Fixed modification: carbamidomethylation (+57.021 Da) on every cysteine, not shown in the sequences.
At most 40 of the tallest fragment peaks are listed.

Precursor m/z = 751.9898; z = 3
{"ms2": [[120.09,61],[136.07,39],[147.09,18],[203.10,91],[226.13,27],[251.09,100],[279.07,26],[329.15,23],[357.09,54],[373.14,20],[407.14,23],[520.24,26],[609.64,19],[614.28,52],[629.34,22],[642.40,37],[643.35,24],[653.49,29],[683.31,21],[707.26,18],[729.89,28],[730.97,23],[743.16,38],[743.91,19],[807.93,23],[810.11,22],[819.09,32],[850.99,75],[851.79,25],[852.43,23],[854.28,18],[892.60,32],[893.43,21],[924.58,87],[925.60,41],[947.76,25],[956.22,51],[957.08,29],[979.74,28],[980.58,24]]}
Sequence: FMQFSSLEHDGEYYM[Oxidation]TPR
Confidence in the match: strong, 90%
Formula: C100H140N24O32S2
Monoisotopic mass: 2252.9507 Da
Precursor error: -1.4 ppm
Matched intensity: 36%
Cleavages seen: 7 of 17
Protein: Calcium uptake protein 2, mitochondrial (Micu2, Q8CD10)
Residues: 87-104
Protein's organism: Mus musculus
Neutral mass: 2252.948 Da
Labelled peaks: 251.09 -> a2 | 924.58 -> y15++ | 850.99 -> y14++ | 120.09 -> immonium F | 136.07 -> immonium Y | 520.24 -> y4 | 279.07 -> b2 | 407.14 -> b3 | 683.31 -> y5 | 373.14 -> y3 | 707.26 -> y11++

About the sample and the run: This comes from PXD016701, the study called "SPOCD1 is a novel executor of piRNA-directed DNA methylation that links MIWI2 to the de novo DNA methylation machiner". The sample derives from Mus musculus. Recorded for this sample: material: foetal testis; time: embryonic day 16.5; genotype: Spocd1 HA-tagged (Spocd1HA/+); treatment: benzonase; extract: anti-HA immunoprecipitation. Enzymatic digestion was performed using trypsin. MS instrument: Orbitrap Fusion Lumos | fragmentation: HCD. MS2 resolution: low (0.5 m/z tolerance).